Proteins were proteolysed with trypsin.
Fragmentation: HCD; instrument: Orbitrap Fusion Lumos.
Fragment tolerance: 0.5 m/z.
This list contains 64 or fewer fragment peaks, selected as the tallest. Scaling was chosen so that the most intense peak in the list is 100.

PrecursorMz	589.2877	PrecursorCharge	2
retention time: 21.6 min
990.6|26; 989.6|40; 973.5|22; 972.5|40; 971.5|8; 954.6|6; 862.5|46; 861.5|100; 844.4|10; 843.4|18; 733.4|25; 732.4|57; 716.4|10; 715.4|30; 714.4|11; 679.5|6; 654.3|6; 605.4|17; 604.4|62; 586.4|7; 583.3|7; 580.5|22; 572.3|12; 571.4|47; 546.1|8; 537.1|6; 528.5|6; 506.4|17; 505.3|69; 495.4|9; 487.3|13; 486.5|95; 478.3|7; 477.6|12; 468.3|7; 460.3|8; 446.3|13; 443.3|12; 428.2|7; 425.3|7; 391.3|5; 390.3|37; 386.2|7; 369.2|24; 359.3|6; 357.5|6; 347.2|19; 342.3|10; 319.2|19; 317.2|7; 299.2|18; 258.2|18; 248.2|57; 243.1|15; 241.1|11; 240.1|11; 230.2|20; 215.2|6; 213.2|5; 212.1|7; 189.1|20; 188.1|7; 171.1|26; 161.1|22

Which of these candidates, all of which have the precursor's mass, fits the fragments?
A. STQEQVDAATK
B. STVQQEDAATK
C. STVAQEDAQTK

Option: A; peptide: STQEQVDAATK. b and y ions matched: 13 for A, 9 for B and 7 for C.

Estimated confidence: 0.99
Assigned peaks:
* 861.5 = y8
* 486.5 = y9-18^2+
* 505.3 = y5
* 604.4 = y6
* 248.2 = y2
* 732.4 = y7
* 862.5 = y8 isotope
* 989.6 = y9
* 972.5 = y9-17
* 390.3 = y4
* 715.4 = y7-17
* 990.6 = y9 isotope
* 171.1 = b2-18
* 733.4 = y7 isotope
* 973.5 = y9-17 isotope
* 580.5 = p-18^2+
* 161.1 = a2
* 189.1 = b2
* 230.2 = y2-18
* 319.2 = y3
* 299.2 = b3-18
* 843.4 = y8-18
* 506.4 = y5 isotope
* 605.4 = y6 isotope
* 446.3 = b4
* 714.4 = y7-18
* 716.4 = y7-17 isotope
* 495.4 = y9^2+
* 546.1 = y10^2+
* 971.5 = y9-18
* 317.2 = b3
* 586.4 = y6-18
* 428.2 = b4-18
* 391.3 = y4 isotope